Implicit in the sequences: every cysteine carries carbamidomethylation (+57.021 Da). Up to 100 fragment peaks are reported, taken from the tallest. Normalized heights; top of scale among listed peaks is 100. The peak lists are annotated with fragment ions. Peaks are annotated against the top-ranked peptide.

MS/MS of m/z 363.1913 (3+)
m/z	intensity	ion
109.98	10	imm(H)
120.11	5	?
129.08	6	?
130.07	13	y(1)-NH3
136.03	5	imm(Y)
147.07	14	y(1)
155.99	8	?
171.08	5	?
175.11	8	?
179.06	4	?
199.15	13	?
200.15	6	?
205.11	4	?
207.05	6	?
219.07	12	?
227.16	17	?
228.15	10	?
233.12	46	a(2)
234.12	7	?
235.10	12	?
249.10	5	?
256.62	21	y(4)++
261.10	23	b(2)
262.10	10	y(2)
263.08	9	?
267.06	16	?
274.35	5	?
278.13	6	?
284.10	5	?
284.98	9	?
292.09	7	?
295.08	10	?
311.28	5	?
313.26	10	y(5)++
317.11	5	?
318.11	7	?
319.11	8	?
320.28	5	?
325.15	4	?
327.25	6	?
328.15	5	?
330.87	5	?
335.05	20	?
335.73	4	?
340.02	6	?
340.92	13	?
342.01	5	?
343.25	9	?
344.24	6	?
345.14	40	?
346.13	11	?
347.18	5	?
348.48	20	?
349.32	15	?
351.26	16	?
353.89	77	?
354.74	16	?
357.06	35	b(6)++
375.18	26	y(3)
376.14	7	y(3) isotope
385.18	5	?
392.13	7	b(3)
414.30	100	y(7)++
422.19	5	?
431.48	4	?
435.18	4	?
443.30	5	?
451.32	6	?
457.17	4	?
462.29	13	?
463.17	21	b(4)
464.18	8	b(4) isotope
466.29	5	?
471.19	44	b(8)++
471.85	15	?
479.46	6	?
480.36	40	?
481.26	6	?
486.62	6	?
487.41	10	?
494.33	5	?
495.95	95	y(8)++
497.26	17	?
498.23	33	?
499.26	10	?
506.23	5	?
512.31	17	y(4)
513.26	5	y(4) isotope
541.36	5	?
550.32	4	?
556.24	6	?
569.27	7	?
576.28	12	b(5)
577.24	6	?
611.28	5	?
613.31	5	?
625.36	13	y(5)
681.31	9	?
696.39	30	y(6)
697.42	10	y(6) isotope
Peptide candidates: {"PYMAIHLDK": "99%"}
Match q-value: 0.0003; Neutral mass: 1086.552 Da; Residues whose order the peaks leave open: none

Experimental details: Sample conditions: run type: standard; material: synthetic tryptic peptide pool. Measured on Orbitrap Fusion ETD (CID). MS2 resolution: low (0.5 m/z tolerance). Sample: chemically synthesised peptides.